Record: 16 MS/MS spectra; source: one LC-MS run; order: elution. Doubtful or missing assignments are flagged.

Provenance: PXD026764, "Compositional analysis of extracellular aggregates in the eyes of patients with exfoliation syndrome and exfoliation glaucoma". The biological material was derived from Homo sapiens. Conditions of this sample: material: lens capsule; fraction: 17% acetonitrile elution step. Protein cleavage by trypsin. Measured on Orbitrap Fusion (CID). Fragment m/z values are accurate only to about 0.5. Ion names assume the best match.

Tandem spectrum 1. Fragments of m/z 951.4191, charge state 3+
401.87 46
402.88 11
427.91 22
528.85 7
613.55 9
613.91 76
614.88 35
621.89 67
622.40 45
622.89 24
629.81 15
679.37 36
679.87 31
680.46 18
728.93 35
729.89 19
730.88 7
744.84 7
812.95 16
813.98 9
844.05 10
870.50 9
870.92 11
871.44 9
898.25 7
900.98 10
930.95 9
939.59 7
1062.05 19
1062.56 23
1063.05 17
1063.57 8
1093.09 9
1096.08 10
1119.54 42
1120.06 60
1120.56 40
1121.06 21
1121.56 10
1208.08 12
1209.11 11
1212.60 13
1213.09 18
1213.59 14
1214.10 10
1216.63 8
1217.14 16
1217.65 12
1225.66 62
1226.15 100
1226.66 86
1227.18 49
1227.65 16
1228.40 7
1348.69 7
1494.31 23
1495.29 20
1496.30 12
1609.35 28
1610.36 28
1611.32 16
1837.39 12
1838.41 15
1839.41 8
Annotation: none
Peptide candidates: unidentified

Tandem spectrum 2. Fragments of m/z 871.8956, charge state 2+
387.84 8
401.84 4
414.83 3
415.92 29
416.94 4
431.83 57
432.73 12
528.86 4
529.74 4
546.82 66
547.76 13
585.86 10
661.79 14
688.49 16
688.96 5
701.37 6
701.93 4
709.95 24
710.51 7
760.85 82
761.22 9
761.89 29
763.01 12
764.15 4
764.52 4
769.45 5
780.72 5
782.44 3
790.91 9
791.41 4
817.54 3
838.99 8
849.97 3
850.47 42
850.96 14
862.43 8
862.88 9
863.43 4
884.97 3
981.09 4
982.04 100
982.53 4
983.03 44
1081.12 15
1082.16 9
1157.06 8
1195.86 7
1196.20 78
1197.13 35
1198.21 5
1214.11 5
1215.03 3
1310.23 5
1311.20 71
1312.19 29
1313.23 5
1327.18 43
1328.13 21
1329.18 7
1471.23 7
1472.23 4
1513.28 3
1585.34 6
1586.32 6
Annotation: none
Peptide candidates: unidentified

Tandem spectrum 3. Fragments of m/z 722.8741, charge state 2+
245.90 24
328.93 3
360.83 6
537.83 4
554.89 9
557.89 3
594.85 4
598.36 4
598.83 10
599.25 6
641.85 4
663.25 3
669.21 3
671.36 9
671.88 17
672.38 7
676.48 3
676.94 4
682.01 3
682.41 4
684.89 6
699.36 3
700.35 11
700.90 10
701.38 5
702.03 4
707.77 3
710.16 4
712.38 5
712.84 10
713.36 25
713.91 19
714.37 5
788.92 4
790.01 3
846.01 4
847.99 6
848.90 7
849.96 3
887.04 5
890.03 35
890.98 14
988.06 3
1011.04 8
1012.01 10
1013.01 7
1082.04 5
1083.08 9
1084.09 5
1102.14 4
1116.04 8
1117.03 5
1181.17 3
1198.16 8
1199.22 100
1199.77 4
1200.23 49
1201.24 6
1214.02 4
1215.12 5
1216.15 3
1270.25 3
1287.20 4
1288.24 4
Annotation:
- 245.90: y2
- 360.83: y3
- 554.89: y5
- 887.04: y8
- 988.06: y9
- 1116.04: y11
- 328.93: b1
- 557.89: b4
- 890.03: b7
- 1199.22: b10
- 1270.25: b11
- 1181.17: b10-H2O
- 890.98: b7 iso1
- 1117.03: y11 iso1
Peptide candidates:
1. (tmt)-VGATC(cam)ATPPN(deam)AR	fairly confident
Bond coverage: 7 of 11
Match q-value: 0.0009
Source protein: Chondroadherin-like protein (CHADL, Q6NUI6)
Position in protein: 697-708

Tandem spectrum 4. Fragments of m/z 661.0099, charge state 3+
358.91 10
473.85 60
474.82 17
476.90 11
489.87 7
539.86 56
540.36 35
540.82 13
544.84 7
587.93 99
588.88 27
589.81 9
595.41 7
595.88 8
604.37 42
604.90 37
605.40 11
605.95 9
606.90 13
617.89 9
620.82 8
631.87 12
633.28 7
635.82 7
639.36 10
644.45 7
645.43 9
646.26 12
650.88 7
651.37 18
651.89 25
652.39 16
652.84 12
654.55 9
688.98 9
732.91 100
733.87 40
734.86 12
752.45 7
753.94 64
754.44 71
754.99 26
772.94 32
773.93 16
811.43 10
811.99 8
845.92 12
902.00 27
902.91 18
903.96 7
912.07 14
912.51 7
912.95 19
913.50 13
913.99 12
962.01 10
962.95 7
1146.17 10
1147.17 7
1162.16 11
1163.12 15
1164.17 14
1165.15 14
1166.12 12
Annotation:
- 476.90: y2
- 489.87: y6^2
- 539.86: y7^2
- 604.37: y8^2
- 754.44: y11^2
- 811.99: y12^2
- 358.91: b1
- 473.85: b2
- 544.84: b3
- 772.94: b5
- 902.00: b6
- 644.45: b9^2
- 752.45: b11^2
- 595.41: y8-H2O^2
- 474.82: b2 iso1
- 773.93: b5 iso1
- 902.91: b6 iso1
Peptide candidates:
1. (tmt)-EDALN(deam)ETRESETK(tmt)	fairly confident
Bond coverage: 8 of 12
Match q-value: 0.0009
Source protein: Clusterin (CLU, P10909)
Position in protein: 82-94

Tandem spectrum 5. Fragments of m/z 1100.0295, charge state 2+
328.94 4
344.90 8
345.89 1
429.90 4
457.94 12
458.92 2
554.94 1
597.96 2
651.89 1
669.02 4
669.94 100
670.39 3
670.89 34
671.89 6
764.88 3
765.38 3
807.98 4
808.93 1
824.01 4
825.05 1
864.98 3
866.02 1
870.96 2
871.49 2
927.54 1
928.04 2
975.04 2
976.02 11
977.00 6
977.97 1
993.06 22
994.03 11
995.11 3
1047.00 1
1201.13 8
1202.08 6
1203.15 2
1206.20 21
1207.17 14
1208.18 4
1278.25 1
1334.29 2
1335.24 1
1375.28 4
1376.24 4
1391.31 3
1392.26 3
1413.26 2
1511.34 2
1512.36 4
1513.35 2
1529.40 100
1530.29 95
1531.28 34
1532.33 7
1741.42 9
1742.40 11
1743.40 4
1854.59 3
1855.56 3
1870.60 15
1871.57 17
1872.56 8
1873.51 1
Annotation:
- 328.94: y3
- 597.96: y6
- 807.98: y8
- 864.98: y9
- 993.06: y10
- 1375.28: y14
- 1529.40: y16
- 1741.42: y18
- 1854.59: y19
- 344.90: b1
- 457.94: b2
- 669.94: b4
- 824.01: b6
- 1206.20: b10
- 1334.29: b11
- 1391.31: b12
- 1870.60: b17
- 975.04: y10-H2O
- 976.02: y10-NH3
- 1511.34: y16-H2O
- 1512.36: y16-NH3
- 429.90: a2
- 458.92: b2 iso1
- 808.93: y8 iso1
- 825.05: b6 iso1
- 866.02: y9 iso1
- 977.00: y10-NH3 iso1
- 994.03: y10 iso1
- 1207.17: b10 iso1
- 1335.24: b11 iso1
- 1376.24: y14 iso1
- 1392.26: b12 iso1
- 1513.35: y16-NH3 iso1
- 1530.29: y16 iso1
- 1742.40: y18 iso1
- 1855.56: y19 iso1
- 1871.57: b17 iso1
Peptide candidates:
1. (tmt)-DIPDPGPP(ox)GDQGPP(ox)GPDGPR	leaning

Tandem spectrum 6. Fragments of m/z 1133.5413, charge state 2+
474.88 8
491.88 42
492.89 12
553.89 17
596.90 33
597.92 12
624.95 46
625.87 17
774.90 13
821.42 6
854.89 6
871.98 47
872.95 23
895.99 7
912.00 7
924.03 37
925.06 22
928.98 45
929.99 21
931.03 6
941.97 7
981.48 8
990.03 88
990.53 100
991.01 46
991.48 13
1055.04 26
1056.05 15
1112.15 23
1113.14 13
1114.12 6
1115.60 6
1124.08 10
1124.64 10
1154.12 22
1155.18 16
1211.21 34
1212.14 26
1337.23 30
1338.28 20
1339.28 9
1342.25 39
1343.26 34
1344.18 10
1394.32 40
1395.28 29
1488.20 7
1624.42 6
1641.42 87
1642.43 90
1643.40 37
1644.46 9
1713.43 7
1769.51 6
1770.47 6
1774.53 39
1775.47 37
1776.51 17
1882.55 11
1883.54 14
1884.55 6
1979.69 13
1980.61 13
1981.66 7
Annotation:
- 491.88: y4
- 774.90: y7
- 871.98: y8
- 928.98: y9
- 1154.12: y11
- 1211.21: y12
- 1342.25: y13
- 1641.42: y16
- 1769.51: y18
- 1882.55: y19
- 1979.69: y20
- 990.53: y20^2
- 553.89: b4
- 624.95: b5
- 924.03: b8
- 1055.04: b9
- 1112.15: b10
- 1337.23: b12
- 1394.32: b13
- 1774.53: b17
- 474.88: y4-NH3
- 912.00: y9-NH3
- 1624.42: y16-NH3
- 895.99: a8
- 596.90: y12-H2O^2 or a5
- 1124.08: precursor-H2O^2
- 492.89: y4 iso1
- 625.87: b5 iso1
- 872.95: y8 iso1
- 925.06: b8 iso1
- 929.99: y9 iso1
- 1056.05: b9 iso1
- 1113.14: b10 iso1
- 1155.18: y11 iso1
- 1212.14: y12 iso1
- 1338.28: b12 iso1
- 1343.26: y13 iso1
- 1395.28: b13 iso1
- 1642.43: y16 iso1
- 1770.47: y18 iso1
- 1775.47: b17 iso1
- 1883.54: y19 iso1
- 1980.61: y20 iso1
Peptide candidates:
1. (tmt)-GPP(ox)GAP(ox)GEMGPQGPPGEP(ox)GFR	leaning

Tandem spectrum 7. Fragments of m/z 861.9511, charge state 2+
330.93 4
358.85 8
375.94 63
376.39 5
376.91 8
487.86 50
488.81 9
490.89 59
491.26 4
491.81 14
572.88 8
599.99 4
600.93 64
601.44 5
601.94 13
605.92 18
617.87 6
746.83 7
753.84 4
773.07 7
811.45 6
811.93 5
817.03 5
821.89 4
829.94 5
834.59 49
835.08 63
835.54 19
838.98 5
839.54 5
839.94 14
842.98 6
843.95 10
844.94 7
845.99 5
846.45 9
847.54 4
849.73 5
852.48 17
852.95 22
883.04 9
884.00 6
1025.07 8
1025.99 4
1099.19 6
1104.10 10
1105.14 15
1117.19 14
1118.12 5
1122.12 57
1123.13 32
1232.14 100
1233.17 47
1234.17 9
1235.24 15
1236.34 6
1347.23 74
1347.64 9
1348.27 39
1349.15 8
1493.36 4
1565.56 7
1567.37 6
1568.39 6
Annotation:
- 375.94: y1
- 490.89: y2
- 605.92: y3
- 839.94: y5
- 1025.07: y7
- 1122.12: y8
- 1235.24: y9
- 617.87: y9^2
- 487.86: b2
- 600.93: b3
- 883.04: b6
- 1117.19: b8
- 1232.14: b9
- 1347.23: b10
- 1104.10: y8-H2O
- 1105.14: y8-NH3
- 1099.19: b8-H2O
- 330.93: a1
- 572.88: a3
- 852.48: precursor-H2O^2
- 488.81: b2 iso1
- 884.00: b6 iso1
- 1025.99: y7 iso1
- 1118.12: b8 iso1
- 1123.13: y8 iso1
- 1233.17: b9 iso1
- 1236.34: y9 iso1
Peptide candidates:
1. (tmt)-EELPGQSFDN(deam)K(tmt)	confident
Bond coverage: 7 of 10
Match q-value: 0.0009

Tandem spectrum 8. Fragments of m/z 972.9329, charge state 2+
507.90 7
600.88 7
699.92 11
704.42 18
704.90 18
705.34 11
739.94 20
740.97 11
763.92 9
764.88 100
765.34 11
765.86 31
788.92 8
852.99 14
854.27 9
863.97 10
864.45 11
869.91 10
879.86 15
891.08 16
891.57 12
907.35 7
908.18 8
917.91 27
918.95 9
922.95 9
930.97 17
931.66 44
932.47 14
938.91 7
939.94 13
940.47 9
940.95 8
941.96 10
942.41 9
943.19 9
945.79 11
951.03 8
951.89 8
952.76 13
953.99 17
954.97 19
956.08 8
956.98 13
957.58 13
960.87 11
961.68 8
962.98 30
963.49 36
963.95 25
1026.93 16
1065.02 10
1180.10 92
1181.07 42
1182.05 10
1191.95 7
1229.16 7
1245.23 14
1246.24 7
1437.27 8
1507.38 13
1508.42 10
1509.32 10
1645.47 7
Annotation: none
Peptide candidates: no confident match

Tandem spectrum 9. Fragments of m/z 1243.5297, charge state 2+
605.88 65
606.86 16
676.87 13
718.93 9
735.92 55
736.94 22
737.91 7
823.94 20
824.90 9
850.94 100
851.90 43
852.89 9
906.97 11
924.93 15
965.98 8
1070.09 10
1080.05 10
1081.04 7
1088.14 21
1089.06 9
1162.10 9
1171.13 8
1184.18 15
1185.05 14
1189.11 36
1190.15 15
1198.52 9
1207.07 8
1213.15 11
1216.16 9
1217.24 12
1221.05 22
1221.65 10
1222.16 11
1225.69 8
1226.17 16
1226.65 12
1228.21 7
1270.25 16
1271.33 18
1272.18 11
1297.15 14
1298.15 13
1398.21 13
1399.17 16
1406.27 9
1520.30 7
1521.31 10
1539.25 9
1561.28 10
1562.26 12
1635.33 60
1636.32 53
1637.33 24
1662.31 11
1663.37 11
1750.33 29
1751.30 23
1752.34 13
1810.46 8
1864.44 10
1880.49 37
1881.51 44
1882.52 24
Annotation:
- 735.92: y6
- 850.94: y7
- 965.98: y8
- 1080.05: y10
- 1297.15: y12
- 1398.21: y13
- 1561.28: y14
- 1662.31: y15
- 1880.49: y17
- 605.88: b3
- 676.87: b4
- 823.94: b5
- 924.93: b6
- 1088.14: b7
- 1189.11: b8
- 1406.27: b10
- 1520.30: b12
- 1635.33: b13
- 1750.33: b14
- 1864.44: b15
- 718.93: y6-NH3
- 906.97: b6-H2O
- 1070.09: b7-H2O
- 1171.13: b8-H2O
- 1228.21: b9-H2O
- 606.86: b3 iso1
- 736.94: y6 iso1
- 824.90: b5 iso1
- 851.90: y7 iso1
- 1081.04: y10 iso1
- 1089.06: b7 iso1
- 1190.15: b8 iso1
- 1298.15: y12 iso1
- 1636.32: b13 iso1
- 1663.37: y15 iso1
- 1751.30: b14 iso1
- 1881.51: y17 iso1
Peptide candidates:
1. (tmt)-TC(cam)DAFTYTGC(cam)GGN(deam)DNNFVSR	fairly confident
Bond coverage: 11 of 19
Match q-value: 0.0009
Source protein: Tissue factor pathway inhibitor 2 (TFPI2, P48307)
Position in protein: 182-201

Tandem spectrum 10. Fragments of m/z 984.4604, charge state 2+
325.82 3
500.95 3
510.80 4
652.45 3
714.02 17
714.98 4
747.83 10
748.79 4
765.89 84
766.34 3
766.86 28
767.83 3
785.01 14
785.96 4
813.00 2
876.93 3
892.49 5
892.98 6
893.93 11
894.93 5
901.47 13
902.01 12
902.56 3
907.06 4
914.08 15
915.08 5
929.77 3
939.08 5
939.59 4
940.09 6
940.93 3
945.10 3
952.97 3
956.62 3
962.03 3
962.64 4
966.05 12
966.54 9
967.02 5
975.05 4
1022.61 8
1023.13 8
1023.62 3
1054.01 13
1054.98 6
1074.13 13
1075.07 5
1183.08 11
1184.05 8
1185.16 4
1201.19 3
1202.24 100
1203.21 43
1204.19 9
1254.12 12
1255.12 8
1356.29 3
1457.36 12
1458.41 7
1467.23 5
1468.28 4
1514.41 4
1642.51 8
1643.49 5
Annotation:
- 325.82: y2
- 510.80: y4
- 765.89: y7
- 893.93: y8
- 1054.01: y9
- 1183.08: y10
- 1254.12: y11
- 1467.23: y14
- 500.95: b3
- 714.02: b6
- 785.01: b7
- 914.08: b8
- 1074.13: b9
- 1202.24: b10
- 1356.29: b12
- 1457.36: b13
- 1514.41: b14
- 1642.51: b15
- 876.93: y8-NH3
- 975.05: precursor-H2O^2
- 714.98: b6 iso1
- 785.96: b7 iso1
- 894.93: y8 iso1
- 915.08: b8 iso1
- 1054.98: y9 iso1
- 1075.07: b9 iso1
- 1184.05: y10 iso1
- 1203.21: b10 iso1
- 1255.12: y11 iso1
- 1458.41: b13 iso1
- 1468.28: y14 iso1
- 1643.49: b15 iso1
Peptide candidates:
1. (tmt)-GTLGGVAEC(cam)QPGTGQC(cam)F	confident
Bond coverage: 10 of 16
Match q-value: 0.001
Source protein: Laminin subunit alpha-5 (LAMA5, O15230)
Position in protein: 782-798
Peptide ends: one end was not made by the enzyme

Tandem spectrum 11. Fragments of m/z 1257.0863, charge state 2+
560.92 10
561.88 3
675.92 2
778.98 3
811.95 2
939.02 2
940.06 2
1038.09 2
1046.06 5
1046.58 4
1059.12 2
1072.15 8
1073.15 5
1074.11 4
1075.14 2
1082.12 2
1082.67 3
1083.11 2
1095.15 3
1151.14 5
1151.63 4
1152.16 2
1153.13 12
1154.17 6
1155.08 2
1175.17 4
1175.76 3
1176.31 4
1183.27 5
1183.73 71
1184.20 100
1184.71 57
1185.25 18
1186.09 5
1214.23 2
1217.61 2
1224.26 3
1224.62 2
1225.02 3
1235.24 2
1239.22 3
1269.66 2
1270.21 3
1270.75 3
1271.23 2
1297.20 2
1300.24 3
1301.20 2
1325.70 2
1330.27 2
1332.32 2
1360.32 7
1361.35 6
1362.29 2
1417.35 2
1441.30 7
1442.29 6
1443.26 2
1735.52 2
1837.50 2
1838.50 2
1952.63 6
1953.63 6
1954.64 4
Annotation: none
Peptide candidates: not identified

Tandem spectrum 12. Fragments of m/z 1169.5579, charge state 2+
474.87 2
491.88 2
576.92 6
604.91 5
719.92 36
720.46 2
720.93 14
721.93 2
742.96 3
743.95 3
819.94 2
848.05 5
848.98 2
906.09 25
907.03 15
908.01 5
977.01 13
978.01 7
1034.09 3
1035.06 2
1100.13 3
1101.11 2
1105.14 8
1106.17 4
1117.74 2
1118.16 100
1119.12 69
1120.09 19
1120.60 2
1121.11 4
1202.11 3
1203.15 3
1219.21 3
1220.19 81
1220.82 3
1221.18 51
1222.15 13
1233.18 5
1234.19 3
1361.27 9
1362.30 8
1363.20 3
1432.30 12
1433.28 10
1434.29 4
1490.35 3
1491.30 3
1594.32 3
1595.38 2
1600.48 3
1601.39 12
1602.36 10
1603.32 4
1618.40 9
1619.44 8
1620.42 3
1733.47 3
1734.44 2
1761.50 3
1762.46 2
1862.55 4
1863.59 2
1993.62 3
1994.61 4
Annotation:
- 906.09: y8
- 1118.16: y10
- 1233.18: y11
- 1361.27: y13
- 1490.35: y14
- 1618.40: y15
- 1993.62: y18
- 491.88: b2
- 604.91: b3
- 719.92: b4
- 848.05: b5
- 977.01: b6
- 1034.09: b7
- 1105.14: b8
- 1220.19: b9
- 1432.30: b11
- 1761.50: b14
- 1100.13: y10-H2O
- 1600.48: y15-H2O
- 1601.39: y15-NH3
- 474.87: b2-NH3
- 1202.11: b9-H2O
- 848.98: b5 iso1
- 907.03: y8 iso1
- 978.01: b6 iso1
- 1035.06: b7 iso1
- 1106.17: b8 iso1
- 1119.12: y10 iso1
- 1234.19: y11 iso1
- 1362.30: y13 iso1
- 1433.28: b11 iso1
- 1602.36: y15-NH3 iso1
- 1619.44: y15 iso1
- 1762.46: b14 iso1
- 1994.61: y18 iso1
Peptide candidates:
1. (tmt)-DFLN(deam)QEGADPDSIEMVATR	fairly confident
Bond coverage: 11 of 18
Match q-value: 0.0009
Source protein: Laminin subunit beta-2 (LAMB2, P55268)
Position in protein: 1521-1539

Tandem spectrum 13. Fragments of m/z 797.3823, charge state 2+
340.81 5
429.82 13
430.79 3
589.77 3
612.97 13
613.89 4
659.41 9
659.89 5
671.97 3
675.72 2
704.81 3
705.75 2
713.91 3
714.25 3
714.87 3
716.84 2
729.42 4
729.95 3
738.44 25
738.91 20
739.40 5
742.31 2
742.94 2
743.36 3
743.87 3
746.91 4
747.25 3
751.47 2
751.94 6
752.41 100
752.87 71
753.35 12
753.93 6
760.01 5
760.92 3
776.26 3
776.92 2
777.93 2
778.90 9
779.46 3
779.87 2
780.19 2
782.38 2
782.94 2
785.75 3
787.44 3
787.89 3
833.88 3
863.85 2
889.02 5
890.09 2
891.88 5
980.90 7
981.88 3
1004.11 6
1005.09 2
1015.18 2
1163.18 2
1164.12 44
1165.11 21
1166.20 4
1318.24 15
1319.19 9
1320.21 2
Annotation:
- 429.82: y4
- 589.77: y5
- 704.81: y6
- 833.88: y7
- 980.90: y8
- 612.97: b5
- 760.01: b6
- 889.02: b7
- 1004.11: b8
- 1164.12: b9
- 1318.24: b11
- 430.79: y4 iso1
- 613.89: b5 iso1
- 890.09: b7 iso1
- 981.88: y8 iso1
- 1005.09: b8 iso1
- 1165.11: b9 iso1
- 1319.19: b11 iso1
Peptide candidates:
1. (tmt)-AAAAVFEDC(cam)PGWA	confident
Bond coverage: 6 of 12
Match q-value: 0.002
Source protein: Chondroadherin-like protein (CHADL, Q6NUI6)
Position in protein: 714-726
Peptide ends: one end was not made by the enzyme

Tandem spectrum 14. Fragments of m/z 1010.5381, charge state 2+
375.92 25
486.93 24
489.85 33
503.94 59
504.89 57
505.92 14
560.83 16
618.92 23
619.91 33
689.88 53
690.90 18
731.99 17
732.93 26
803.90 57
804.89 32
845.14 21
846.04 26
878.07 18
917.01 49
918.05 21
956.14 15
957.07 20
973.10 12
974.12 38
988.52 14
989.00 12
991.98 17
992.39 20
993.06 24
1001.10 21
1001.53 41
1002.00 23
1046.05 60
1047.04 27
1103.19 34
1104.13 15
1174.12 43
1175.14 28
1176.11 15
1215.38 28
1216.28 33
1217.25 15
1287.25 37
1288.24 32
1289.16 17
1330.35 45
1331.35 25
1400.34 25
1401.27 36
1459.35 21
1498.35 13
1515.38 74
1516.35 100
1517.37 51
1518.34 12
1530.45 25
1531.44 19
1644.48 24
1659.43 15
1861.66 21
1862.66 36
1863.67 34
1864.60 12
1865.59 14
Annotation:
- 375.92: y1
- 619.91: y3
- 732.93: y4
- 846.04: y5
- 974.12: y6
- 1103.19: y7
- 1216.28: y8
- 1330.35: y9
- 1459.35: y10
- 1530.45: y11
- 1659.43: y12
- 489.85: b2
- 560.83: b3
- 689.88: b4
- 803.90: b5
- 917.01: b6
- 1046.05: b7
- 1174.12: b8
- 1287.25: b9
- 1400.34: b10
- 1515.38: b11
- 1644.48: b12
- 486.93: y2-H2O
- 956.14: y6-H2O
- 957.07: y6-NH3
- 1498.35: b11-NH3
- 1001.53: precursor-H2O^2
- 690.90: b4 iso1
- 804.89: b5 iso1
- 918.05: b6 iso1
- 1047.04: b7 iso1
- 1104.13: y7 iso1
- 1175.14: b8 iso1
- 1217.25: y8 iso1
- 1288.24: b9 iso1
- 1331.35: y9 iso1
- 1531.44: y11 iso1
Peptide candidates:
1. (tmt)-MEAENLEQLIDQ(deam)K(tmt)	tentative
2. (tmt)-MEAENLEQ(deam)LIDQK(tmt)	doubtful
The doubt is over which residue is modified.
Source protein: Laminin subunit gamma-1 (LAMC1, P11047)
Position in protein: 1291-1303

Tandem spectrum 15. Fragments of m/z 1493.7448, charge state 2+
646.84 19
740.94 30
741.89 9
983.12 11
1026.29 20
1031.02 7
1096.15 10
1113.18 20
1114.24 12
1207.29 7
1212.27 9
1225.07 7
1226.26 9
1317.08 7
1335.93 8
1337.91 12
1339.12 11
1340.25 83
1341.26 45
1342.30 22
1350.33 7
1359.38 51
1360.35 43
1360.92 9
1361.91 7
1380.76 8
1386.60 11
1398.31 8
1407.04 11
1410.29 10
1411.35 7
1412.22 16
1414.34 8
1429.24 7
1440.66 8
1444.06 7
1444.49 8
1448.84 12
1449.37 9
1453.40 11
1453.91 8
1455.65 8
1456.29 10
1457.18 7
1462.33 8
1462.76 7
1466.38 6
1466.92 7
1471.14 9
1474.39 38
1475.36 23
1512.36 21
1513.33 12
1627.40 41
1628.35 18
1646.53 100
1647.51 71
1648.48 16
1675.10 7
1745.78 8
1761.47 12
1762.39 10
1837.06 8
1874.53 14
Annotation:
- 1026.29: y10
- 1113.18: y11
- 1212.27: y12
- 1359.38: y13
- 1474.39: y14
- 1646.53: y16
- 1761.47: y17
- 1350.33: y26^2
- 740.94: b6
- 983.12: b8
- 1096.15: b9
- 1340.25: b11
- 1512.36: b13
- 1627.40: b14
- 1207.29: b10-H2O
- 741.89: b6 iso1
- 1114.24: y11 iso1
- 1341.26: b11 iso1
- 1360.35: y13 iso1
- 1475.36: y14 iso1
- 1513.33: b13 iso1
- 1628.35: b14 iso1
- 1647.51: y16 iso1
- 1762.39: y17 iso1
Peptide candidates:
1. (tmt)-GPGQGDLELEDGDDFVSPALELSGALR	leaning

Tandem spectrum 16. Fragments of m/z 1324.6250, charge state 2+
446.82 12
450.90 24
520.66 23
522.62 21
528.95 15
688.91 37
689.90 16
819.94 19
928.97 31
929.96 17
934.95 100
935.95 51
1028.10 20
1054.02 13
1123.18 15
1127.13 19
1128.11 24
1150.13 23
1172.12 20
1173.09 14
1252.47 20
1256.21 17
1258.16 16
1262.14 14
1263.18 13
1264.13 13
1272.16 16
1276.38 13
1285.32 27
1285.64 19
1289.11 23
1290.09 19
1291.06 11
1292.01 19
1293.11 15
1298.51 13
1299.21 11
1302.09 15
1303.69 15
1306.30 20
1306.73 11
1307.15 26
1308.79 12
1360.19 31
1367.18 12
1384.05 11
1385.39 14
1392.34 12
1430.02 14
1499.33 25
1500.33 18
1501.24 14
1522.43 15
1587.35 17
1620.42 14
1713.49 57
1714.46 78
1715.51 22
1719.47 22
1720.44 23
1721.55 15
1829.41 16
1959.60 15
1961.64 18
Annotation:
- 450.90: y3
- 928.97: y7
- 1028.10: y8
- 1127.13: y9
- 1256.21: y10
- 1385.39: y11
- 1499.33: y12
- 1713.49: y14
- 1959.60: y16
- 446.82: b2
- 688.91: b4
- 819.94: b5
- 934.95: b6
- 1263.18: b9
- 1392.34: b10
- 1620.42: b12
- 1719.47: b13
- 689.90: b4 iso1
- 929.96: y7 iso1
- 935.95: b6 iso1
- 1500.33: y12 iso1
- 1720.44: b13 iso1
Peptide candidates:
1. (tmt)-GC(cam)IEMDTLNEEVVSLYN(deam)FER	fairly confident
Bond coverage: 11 of 19
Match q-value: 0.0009
Source protein: Laminin subunit alpha-5 (LAMA5, O15230)
Position in protein: 2898-2917